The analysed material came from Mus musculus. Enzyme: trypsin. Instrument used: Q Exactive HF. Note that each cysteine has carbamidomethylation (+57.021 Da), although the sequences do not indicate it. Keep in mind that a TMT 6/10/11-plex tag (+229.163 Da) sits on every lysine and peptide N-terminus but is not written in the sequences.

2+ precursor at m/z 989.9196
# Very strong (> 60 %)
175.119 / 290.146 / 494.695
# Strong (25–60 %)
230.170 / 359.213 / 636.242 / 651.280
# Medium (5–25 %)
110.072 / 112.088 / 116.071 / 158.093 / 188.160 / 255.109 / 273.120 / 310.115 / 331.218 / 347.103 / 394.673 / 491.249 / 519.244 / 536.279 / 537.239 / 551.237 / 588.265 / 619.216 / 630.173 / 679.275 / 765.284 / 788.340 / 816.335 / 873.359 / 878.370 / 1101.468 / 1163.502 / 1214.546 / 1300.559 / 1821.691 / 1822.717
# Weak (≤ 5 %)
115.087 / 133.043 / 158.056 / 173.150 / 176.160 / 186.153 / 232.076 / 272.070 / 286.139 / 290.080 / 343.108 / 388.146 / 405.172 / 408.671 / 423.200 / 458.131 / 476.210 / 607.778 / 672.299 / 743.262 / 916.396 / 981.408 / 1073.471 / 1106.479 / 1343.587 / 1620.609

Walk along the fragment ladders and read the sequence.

For the precursor at m/z 989.9196 in charge state 2+, the neutral mass is 1977.825 Da.

Here is the y series, read from the C-terminus and starting from water plus a proton (19.018):
y1 175.119: +156.101 = R
y2 290.146: +115.027 = D
y3 405.172: +115.026 = D
y4 476.210: +71.038 = A
y5 636.242: +160.032 = C(+57.02)
y6 765.284: +129.042 = E
y7 878.370: +113.086 = L/I
y9 1106.479: +228.109 = a gap consistent with D + L/I, or E + V, or M + P
y10 1163.502: +57.023 = G
y11 1300.559: +137.057 = H
y13 1620.609: +320.050 = perhaps C(+57.02) + C(+57.02)
MH+ minus the last y ion: 358.22 = E with the terminal +229.16

b series, read from the N-terminus, starting from a proton (1.007):
b1 359.213: +358.206 = E with the terminal +229.16
b2 519.244: +160.031 = C(+57.02)
b3 679.275: +160.031 = C(+57.02)
b4 816.335: +137.060 = H
b5 873.359: +57.024 = G
b7 1101.468: +228.109 = a gap consistent with D + L/I, or E + V, or M + P
b8 1214.546: +113.078 = L/I
b9 1343.587: +129.041 = E

From these steps alone: ECCHG[228.109 Da]LECADDR. Leu and Ile weigh the same, so both are written L.

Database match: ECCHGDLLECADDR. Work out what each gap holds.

DL accounts for the 228.109 gap (calc. 228.111).
Total: 1977.818 Da calculated, 1977.825 Da from the precursor.

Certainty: confident
Peak identities: y2 290.146, y1 175.119, whole tag 230.170, a3 651.280, b1 359.213, y5 636.242, a1 331.218, a4 788.340, b2 519.244, b3 679.275, y10 1163.502, b7^2 551.237, b4 816.335, immonium H 110.072, a2 491.249, y2-17 273.120, y1-17 158.093, b7 1101.468, immonium R-17 112.088, y11 1300.559, y7 878.370, b5 873.359, y5-17 619.216, y6 765.284, b8 1214.546, internal HGD 310.115, internal CAD 347.103, immonium C(cam) 133.043, y3 405.172, internal HGDL 423.200, internal EC-18 272.070, internal GDL 286.139, y3-17 388.146, y9 1106.479, y4 476.210, b9 1343.587, a7 1073.471, b9^2 672.299, y13 1620.609, parent-17^2 981.408, b8^2 607.778, internal CA 232.076, internal CCH 458.131, internal EC 290.080